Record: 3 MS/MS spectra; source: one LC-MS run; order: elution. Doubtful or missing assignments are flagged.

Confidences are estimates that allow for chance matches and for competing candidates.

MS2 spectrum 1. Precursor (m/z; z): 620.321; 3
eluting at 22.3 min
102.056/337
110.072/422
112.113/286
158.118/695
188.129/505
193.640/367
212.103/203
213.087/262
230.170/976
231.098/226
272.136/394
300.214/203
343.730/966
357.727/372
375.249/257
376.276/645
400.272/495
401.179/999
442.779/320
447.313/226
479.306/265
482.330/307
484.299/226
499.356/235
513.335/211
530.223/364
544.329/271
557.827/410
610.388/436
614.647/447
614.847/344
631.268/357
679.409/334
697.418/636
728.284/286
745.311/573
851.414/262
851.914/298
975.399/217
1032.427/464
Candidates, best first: {"[TMT6plex]-RLQSIGTENTEEN[Ammonia-loss]R": "70%", "something else": "30%"}
Ions assigned: 102.056 imm E, 193.640 b1++, 213.087 internal-TE-H2O, 230.170 tag ion, 231.098 internal-TE, 272.136 y2, 357.727 b4++, 401.179 y3, 442.779 b6++, 482.330 b2-NH3, 484.299 b7-H2O++, 499.356 b2, 530.223 y4, 557.827 b8++, 610.388 b3-NH3, 614.647 parent-NH3+++, 614.847 b9++, 631.268 y5, 697.418 b4-NH3, 728.284 y6-NH3, 745.311 y6, 975.399 y8, 1032.427 y9

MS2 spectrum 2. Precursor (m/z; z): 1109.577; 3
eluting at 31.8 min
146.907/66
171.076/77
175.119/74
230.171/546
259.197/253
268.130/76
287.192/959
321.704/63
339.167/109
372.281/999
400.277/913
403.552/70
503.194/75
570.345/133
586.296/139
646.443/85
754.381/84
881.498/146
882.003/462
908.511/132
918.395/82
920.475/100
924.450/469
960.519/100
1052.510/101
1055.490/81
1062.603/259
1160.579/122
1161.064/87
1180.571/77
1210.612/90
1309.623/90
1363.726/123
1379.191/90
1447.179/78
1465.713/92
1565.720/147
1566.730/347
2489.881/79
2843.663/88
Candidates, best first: {"[TMT6plex]-GLP[Oxidation]GPP[Oxidation]GAVGPAGK[TMT6plex]DGEAGAQGAP[Oxidation]GPAGPAGER": "35%", "something else": "65%"}
Ions assigned: 171.076 internal-P[Oxidation]G, 175.119 y1, 230.171 tag ion, 259.197 a1, 268.130 internal-P[Oxidation]GP, 287.192 b1, 339.167 internal-PP[Oxidation]GA, 372.281 a2, 400.277 b2, 570.345 b4, 586.296 y6, 754.381 y8, 881.498 b15++, 908.511 b8, 924.450 y10, 1052.510 y12, 1160.579 y24++, 1180.571 y13, 1379.191 y29++, 1565.720 y18

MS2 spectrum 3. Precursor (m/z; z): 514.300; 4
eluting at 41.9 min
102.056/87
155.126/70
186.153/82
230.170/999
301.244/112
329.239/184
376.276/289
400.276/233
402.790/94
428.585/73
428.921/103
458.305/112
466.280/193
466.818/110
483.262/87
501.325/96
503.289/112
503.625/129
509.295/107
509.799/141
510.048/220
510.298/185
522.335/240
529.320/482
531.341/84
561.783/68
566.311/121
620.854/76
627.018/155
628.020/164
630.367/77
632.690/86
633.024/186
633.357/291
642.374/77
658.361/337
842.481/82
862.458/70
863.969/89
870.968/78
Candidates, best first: {"[TMT6plex]-VAEELALEQAK[TMT6plex]K[TMT6plex] with a calcium ion in place of two protons (+37.947 Da); the site is not settled": "90%"}
Ions assigned: 102.056 imm E, 230.170 tag ion, 301.244 a1, 329.239 b1, 376.276 y1, 400.276 b2, 402.790 y3++, 428.585 y7+++, 428.921 y7+++ isotope, 458.305 y4-NH3++, 466.280 y8+++, 466.818 y4++, 501.325 a3, 509.295 y9+++, 509.799 parent-H2O++++, 510.048 parent-NH3++++, 510.298 parent-NH3++++ isotope, 529.320 b3, 630.367 a4, 642.374 y7++, 658.361 b4, 842.481 b6

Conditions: Origin (species): Mus musculus. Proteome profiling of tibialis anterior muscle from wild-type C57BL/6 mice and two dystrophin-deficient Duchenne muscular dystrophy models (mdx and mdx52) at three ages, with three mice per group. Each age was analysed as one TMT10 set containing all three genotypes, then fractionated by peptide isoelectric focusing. Sample conditions: strain: C57BL/6 background; material: tibialis anterior muscle; health: mixed: healthy and Duchenne muscular dystrophy models; time: 16 weeks of age; multiplexed genotypes: wild type, mdx, mdx52 (3 mice each); fraction: IEF fraction 70. The peptides come from proteins digested with trypsin. How were the spectra acquired? On Q Exactive, using HCD.